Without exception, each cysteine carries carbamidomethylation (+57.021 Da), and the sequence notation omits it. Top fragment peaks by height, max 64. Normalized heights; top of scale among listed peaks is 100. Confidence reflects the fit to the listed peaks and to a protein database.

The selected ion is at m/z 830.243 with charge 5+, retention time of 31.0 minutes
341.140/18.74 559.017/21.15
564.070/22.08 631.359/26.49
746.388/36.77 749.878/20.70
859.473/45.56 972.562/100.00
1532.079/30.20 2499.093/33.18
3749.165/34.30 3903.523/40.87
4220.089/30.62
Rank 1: HASSLIVHQDLFISHYQLLESLVQGSDGVILDEELLK as its M+1 isotope
Probability: 0.40
Competing matches: HASSLIVHEDLFISHYQLLESLVQGSDGVILDEELLK (0.20)
Different peptides fit this precursor.
Assigned peaks for the leading candidate: 631.359 is y5, 746.388 is y6, 859.473 is y7, 972.562 is y8, 749.878 is y14-NH3++

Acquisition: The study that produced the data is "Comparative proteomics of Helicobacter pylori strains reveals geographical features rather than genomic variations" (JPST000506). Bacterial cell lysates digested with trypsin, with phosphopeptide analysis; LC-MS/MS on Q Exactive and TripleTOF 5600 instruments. The sample: organism: Helicobacter pylori. Digestion of the proteins employed trypsin.